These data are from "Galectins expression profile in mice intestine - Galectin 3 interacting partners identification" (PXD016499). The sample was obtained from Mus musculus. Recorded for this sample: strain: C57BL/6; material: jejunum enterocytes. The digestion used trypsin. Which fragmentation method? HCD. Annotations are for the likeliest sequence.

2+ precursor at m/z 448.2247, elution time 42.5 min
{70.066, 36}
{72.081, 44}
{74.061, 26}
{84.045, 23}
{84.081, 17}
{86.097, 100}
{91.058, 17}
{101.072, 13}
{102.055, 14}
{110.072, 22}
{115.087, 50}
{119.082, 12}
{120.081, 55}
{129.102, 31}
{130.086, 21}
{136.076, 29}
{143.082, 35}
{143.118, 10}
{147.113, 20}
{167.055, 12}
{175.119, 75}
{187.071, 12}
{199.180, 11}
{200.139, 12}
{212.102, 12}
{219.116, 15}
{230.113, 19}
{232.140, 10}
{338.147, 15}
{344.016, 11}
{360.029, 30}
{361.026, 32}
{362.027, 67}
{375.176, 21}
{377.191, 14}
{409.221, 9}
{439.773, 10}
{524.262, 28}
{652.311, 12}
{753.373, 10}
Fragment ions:
175.119 y1
377.191 y2
524.262 y3
652.311 y4
753.373 y5
143.082 b2
115.087 a2
74.061 imm(T)
84.045 imm(Q-NH3)
101.072 imm(Q)
120.081 imm(F)
Top hit: AATQFW[+15.9949]R 75%
Precursor neutral mass: 894.435 Da